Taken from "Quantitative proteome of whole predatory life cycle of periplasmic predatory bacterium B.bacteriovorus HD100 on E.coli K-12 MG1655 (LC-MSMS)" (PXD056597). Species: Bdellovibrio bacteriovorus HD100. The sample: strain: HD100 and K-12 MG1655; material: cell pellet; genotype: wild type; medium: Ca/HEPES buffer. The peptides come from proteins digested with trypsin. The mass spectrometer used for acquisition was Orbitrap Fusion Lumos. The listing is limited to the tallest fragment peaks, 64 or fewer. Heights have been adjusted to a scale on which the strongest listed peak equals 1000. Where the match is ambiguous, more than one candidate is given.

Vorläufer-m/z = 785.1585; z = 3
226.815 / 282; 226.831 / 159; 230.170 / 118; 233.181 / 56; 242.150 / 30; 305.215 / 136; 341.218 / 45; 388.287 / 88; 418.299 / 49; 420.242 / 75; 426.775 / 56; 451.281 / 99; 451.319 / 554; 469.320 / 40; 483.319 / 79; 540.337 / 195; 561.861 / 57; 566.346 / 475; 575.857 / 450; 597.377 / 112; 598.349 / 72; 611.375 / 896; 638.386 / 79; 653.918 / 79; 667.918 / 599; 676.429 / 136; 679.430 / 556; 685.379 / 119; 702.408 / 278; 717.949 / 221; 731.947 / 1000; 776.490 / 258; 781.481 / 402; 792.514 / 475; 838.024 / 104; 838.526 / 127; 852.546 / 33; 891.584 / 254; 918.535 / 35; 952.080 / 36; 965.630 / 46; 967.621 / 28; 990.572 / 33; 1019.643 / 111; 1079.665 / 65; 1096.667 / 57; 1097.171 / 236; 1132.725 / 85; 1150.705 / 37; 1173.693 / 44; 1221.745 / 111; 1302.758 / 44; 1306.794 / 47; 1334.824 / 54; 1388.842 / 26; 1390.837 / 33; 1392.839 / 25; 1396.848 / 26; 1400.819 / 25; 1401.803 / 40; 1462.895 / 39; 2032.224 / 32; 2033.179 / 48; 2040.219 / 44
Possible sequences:
- (tmtpro)-DK(tmtpro)INAALQVILDK(tmtpro), probability 0.99
Modifications: a TMTpro tag on the N-terminus, a TMTpro tag on K2 and a TMTpro tag on K13; Calculated monoisotopic mass: 2352.4562 Da; Error: -1.1 ppm; Bond coverage: 12 of 12; Organism: Bdellovibrio bacteriovorus; Measured neutral mass: 2352.454 Da
Ions assigned: 451.319 [y1], 566.346 [y2], 679.430 [y3], 792.514 [y4], 891.584 [y5], 1019.643 [y6], 1132.725 [y7], 1388.842 [y10], 967.621 [y12²⁺], 420.242 [b1], 852.546 [b2], 426.775 [b2²⁺], 965.630 [b3], 483.319 [b3²⁺], 1079.665 [b4], 540.337 [b4²⁺], 1150.705 [b5], 575.857 [b5²⁺], 1221.745 [b6], 611.375 [b6²⁺], 1334.824 [b7], 667.918 [b7²⁺], 1462.895 [b8], 731.947 [b8²⁺], 781.481 [b9²⁺], 838.024 [b10²⁺], 952.080 [b12²⁺], 242.150 [internal LQ], 341.218 [internal LQV], 305.215 [tag ion], 838.526 [b10²⁺ iso1]